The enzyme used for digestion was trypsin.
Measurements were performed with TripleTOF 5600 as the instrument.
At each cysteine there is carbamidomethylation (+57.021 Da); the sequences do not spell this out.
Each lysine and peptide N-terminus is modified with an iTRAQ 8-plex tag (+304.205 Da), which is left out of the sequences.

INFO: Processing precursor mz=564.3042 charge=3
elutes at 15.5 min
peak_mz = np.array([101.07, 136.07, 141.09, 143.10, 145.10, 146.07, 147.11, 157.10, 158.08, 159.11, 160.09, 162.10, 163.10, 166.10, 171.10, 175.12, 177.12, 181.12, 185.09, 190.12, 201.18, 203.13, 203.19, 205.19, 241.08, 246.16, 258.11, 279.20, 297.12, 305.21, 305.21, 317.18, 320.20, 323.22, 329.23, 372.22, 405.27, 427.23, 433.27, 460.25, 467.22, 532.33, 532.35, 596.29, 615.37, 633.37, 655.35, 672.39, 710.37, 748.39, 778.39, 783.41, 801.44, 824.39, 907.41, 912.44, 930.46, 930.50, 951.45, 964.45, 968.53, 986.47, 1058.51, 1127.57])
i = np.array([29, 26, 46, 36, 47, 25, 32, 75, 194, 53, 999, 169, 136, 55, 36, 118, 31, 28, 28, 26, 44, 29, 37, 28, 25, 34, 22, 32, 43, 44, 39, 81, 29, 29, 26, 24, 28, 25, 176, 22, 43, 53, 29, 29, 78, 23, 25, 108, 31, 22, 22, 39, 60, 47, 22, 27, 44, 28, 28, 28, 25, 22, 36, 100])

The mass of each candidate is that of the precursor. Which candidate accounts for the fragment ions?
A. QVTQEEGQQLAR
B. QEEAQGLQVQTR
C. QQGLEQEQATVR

A, that is, QVTQEEGQQLAR. The b and y ion matches total 8 for A, 2 for B and 2 for C.

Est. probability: 99%
Fragment annotation: b1 at 433.27 | y1 at 175.12 | y6 at 672.39 | b3-H2O at 615.37 | y7 at 801.44 | b2 at 532.33 | y8 at 930.46 | whole tag at 305.21 | y7-H2O at 783.41 | y9 at 1058.51 | y2 at 246.16 | imm. Q at 101.07 | a1 at 405.27 | y8-H2O at 912.44 | y6-NH3 at 655.35 | b3 at 633.37